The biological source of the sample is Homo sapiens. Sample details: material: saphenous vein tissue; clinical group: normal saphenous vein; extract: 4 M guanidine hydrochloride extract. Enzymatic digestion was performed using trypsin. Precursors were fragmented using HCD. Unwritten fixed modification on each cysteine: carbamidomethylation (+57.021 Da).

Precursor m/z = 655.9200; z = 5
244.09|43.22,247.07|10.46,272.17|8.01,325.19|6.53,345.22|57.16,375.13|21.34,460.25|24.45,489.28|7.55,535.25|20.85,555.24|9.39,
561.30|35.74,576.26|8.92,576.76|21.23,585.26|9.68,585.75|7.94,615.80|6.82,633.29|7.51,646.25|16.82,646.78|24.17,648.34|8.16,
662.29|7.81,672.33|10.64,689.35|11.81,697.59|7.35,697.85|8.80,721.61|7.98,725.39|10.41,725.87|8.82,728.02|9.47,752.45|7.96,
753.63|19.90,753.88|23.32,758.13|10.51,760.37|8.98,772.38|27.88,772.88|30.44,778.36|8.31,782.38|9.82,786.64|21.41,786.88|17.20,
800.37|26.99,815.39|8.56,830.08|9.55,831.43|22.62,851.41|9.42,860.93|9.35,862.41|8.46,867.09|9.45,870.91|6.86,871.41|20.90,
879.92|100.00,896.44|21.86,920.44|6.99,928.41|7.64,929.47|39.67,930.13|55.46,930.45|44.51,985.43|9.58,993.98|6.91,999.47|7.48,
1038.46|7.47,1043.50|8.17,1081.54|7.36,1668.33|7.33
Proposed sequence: MDQITAQKEEDKVGGTPSREQDAAQTDGLR at M+1 [0.90]
Molecular formula: C132H220N42O53S; Monoisotopic mass: 3273.5532 Da; Intensity explained: 41%; Protein: Synaptopodin-2 (SYNPO2, Q9UMS6); Species: Homo sapiens; Order not shown by the fragments: M1-D2, I4-K12, G15-T16, P17-D22, G28-R30
What each peak is:
* 345.22 = y3
* 460.25 = y4
* 561.30 = y5
* 689.35 = y6
* 831.43 = y8
* 772.38 = y14++
* 851.41 = y16++
* 879.92 = y17++
* 929.47 = y18++
* 247.07 = b2
* 375.13 = b3
* 815.39 = b22+++
* 672.33 = y6-NH3
* 870.91 = y17-H2O++
* 871.41 = y17-NH3++
* 778.36 = b14-H2O++
* 772.88 = y14++ iso1